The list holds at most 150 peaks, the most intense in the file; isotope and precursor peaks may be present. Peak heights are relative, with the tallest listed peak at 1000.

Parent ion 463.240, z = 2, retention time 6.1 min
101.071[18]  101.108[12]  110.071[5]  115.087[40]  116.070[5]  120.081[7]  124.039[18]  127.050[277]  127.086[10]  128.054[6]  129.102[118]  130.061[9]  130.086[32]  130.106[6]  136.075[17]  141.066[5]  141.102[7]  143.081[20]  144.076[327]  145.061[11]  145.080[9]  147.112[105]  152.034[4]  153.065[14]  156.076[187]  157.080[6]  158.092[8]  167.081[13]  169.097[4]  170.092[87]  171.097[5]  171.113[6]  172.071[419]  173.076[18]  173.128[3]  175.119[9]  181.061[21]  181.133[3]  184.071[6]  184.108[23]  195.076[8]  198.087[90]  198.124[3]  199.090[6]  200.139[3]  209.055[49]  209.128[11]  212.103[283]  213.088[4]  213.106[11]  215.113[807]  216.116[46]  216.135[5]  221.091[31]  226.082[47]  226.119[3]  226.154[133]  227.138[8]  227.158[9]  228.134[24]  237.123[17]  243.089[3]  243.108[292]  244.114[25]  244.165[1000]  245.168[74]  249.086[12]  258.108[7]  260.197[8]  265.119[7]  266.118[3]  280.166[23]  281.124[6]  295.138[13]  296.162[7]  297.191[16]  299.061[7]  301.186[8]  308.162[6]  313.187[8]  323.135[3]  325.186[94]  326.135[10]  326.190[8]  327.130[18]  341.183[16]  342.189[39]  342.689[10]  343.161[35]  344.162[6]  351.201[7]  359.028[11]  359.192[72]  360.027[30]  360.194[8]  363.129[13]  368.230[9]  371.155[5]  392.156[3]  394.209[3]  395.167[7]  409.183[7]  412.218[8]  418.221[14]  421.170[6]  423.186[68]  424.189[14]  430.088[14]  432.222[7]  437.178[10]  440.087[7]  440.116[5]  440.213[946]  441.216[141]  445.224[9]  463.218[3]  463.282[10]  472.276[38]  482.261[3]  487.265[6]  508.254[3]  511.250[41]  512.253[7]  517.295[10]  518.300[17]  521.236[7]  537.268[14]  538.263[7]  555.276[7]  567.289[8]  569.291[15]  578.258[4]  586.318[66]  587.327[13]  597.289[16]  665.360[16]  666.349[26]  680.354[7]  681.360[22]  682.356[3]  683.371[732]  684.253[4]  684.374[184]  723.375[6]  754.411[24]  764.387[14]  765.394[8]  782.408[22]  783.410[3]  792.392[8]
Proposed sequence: (+57.02)-NAPNIDPK (strong)
Chemical formula: C39H64N12O14; Monoisotopic mass: 924.4665 Da; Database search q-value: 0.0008; Protein: Probable malate dehydrogenase 2, mitochondrial (mdhB, Q54D04); Residues: 164-171; Measured neutral mass: 924.465 Da; Residues whose order the peaks leave open: none
Annotated peaks:
244.165: y2
440.213: internal PNID
215.113: a2
683.371: y6
172.071: b1
144.076: a1
243.108: b2
212.103: internal PN
684.374: y6 13C
441.216: internal PNID 13C
226.154: y2-H2O
129.102: y1-H2O
147.112: y1
325.186: internal PNI
245.168: y2 13C
359.192: y3
586.318: y5
226.082: b2-NH3
216.116: a2 13C
342.189: y6++
472.276: y4
343.161: internal NID
130.086: y1-NH3
666.349: y6-NH3
244.114: b2 13C
754.411: y7
228.134: internal NI
184.108: internal PN-CO
173.076: b1 13C
341.183: y3-H2O
665.360: y6-H2O
569.291: y5-NH3
537.268: internal PNIDP
101.108: imm(K)
213.106: internal PN 13C
342.689: y6++ 13C
437.178: b4-NH3
227.158: y2-H2O 13C
145.080: a1 13C
360.194: y3 13C
227.138: y2-NH3
326.190: internal PNI 13C
567.289: b5
141.102: internal AP-CO
344.162: internal NID 13C
130.106: y1-H2O 13C
213.088: internal DP
169.097: internal AP
323.135: b3-NH3
200.139: internal NI-CO

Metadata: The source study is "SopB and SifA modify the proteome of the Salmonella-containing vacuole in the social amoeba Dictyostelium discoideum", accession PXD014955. The study covers Dictyostelium discoideum and Salmonella enterica subsp. enterica serovar Typhimurium str. 14028S. The protease used was trypsin. The measurements used Q Exactive as the mass spectrometer and HCD for fragmentation.